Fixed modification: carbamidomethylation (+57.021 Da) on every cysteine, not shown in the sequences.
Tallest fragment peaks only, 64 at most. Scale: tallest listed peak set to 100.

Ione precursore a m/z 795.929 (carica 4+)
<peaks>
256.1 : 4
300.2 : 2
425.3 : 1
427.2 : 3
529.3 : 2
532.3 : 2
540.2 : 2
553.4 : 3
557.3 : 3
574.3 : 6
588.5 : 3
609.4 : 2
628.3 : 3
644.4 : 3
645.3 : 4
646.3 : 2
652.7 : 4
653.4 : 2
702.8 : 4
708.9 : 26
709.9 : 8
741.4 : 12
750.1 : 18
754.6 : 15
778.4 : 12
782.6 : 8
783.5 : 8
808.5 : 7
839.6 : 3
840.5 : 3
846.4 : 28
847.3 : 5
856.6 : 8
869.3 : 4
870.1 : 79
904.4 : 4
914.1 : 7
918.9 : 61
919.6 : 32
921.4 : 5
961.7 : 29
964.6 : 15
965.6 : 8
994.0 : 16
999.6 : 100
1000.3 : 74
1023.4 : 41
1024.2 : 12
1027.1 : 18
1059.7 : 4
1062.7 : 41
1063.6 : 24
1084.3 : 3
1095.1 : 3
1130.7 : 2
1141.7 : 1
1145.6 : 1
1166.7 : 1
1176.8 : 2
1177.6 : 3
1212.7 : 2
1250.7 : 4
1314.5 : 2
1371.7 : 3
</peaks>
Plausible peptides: {"LANQFAIYK[Label:13C(6)15N(2)]PVTDFFLQLVDAGK[Label:13C(6)15N(2)]VDDAR[Label:13C(6)15N(4)]": 0.99}
Monoisotopic mass: 3179.6866 Da; Intensity explained: 63%; Bonds covered: 13 of 27; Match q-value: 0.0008; Organism: Homo sapiens; Measured neutral mass: 3179.687 Da
Ion assignments: y2 (256.1), b4 (427.2), y10^2 (532.3), b5-17 (557.3), b5 (574.3), b6-17 (628.3), b6 (645.3), y19^3 (708.9), b7-17 (741.4), y20^3 (754.6), y7 (778.4), y22^3 (846.4), y15^2 (856.6), y23^3 (870.1), b8-17 (904.4), y16^2 (914.1), y24^3 (918.9), b8 (921.4), y25^3 (961.7), y9 or y17^2 (964.6), y26^3 or b27^3 (999.6), y27^3 (1023.4), b18^2 (1059.7), y19^2 (1062.7), y11 (1176.8)

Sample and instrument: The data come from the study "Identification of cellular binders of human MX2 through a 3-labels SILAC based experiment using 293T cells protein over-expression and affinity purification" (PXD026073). Species sampled: Homo sapiens. Proteins were proteolysed with trypsin. Spectra were acquired on LTQ Orbitrap Velos. Fragment masses are of low resolution, good to about 0.5 m/z.